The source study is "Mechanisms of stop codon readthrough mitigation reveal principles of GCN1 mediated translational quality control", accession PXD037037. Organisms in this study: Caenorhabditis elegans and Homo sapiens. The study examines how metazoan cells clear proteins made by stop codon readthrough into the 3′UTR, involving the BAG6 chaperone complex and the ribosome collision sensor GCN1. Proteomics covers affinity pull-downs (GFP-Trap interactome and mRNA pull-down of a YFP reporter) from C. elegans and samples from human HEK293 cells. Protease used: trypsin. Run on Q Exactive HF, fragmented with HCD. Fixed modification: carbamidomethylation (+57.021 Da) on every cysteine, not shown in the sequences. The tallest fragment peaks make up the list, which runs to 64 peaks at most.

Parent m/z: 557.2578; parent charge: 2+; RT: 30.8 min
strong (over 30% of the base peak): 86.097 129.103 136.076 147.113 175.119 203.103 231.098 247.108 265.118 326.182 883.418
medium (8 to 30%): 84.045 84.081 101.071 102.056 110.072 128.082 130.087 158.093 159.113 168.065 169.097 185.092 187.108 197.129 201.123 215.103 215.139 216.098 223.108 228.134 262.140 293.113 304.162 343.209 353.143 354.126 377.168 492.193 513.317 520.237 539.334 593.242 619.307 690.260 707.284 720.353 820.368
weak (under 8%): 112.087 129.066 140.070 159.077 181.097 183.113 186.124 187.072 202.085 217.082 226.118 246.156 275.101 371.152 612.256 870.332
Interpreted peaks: 175.119 [y1 +R]; 304.162 [y2 +Q(deam)]; 520.237 [y4 +SE]; 619.307 [y5 +V]; 720.353 [y6 +T]; 883.418 [y7 +Y]; 231.098 [b2 +TE]; 158.093 [y1-NH3]; 203.103 [a2]; 84.045 [imm(E-H2O)]; 102.056 [imm(E)]; 112.087 [imm(R-NH3)]; 136.076 [imm(Y)]
Putative peptide: TEYTVSEQ(deam)R
Confidence: 99%
Runners-up: none close
Modified residues: deamidation on Q8
Explained intensity: 30%
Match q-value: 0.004
Protein match: Large ribosomal subunit protein eL6 (rpl-6, P47991)
Species: Caenorhabditis elegans
Residues the ladder does not order: T1-E2, S6-E7